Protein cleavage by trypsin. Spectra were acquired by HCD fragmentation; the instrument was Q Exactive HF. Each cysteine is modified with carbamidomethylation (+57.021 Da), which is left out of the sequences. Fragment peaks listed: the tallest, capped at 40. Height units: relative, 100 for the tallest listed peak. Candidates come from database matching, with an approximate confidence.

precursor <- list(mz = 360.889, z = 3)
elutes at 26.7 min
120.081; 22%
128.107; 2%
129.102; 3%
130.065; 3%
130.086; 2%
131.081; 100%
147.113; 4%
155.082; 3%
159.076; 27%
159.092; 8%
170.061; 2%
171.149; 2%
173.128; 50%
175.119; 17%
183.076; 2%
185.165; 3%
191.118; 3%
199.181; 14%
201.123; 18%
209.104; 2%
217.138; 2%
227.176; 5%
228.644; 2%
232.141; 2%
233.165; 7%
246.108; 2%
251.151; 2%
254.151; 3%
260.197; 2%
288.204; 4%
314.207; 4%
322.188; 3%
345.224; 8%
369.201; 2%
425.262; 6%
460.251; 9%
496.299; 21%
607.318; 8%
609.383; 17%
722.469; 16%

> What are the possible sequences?
SASILIAHLR [very strong, 99%]

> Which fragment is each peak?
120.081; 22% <?>
128.107; 2% <?>
129.102; 3% <?>
130.065; 3% <?>
130.086; 2% <?>
131.081; 100% <a(2)+>
147.113; 4% <?>
155.082; 3% <?>
159.076; 27% <b(2)+>
159.092; 8% <?>
170.061; 2% <?>
171.149; 2% <?>
173.128; 50% <int. SI-CO>
175.119; 17% <y(1)+>
183.076; 2% <?>
185.165; 3% <?>
191.118; 3% <?>
199.181; 14% <int. IL-CO>
201.123; 18% <int. SI>
209.104; 2% <int. AH>
217.138; 2% <?>
227.176; 5% <int. IL>
228.644; 2% <?>
232.141; 2% <?>
233.165; 7% <?>
246.108; 2% <b(3)+>
251.151; 2% <int. HL>
254.151; 3% <?>
260.197; 2% <?>
288.204; 4% <y(2)+>
314.207; 4% <int. SIL>
322.188; 3% <int. IAH>
345.224; 8% <?>
369.201; 2% <?>
425.262; 6% <y(3)+>
460.251; 9% <?>
496.299; 21% <y(4)+>
607.318; 8% <?>
609.383; 17% <y(5)+>
722.469; 16% <y(6)+>

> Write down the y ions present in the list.
y1, y2, y3, y4, y5 and y6.

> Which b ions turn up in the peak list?
b2 and b3.

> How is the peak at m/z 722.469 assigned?
The m/z 722.469 peak is y(6)+, meaning the last 6 residues (LIAHLR), charge 1+.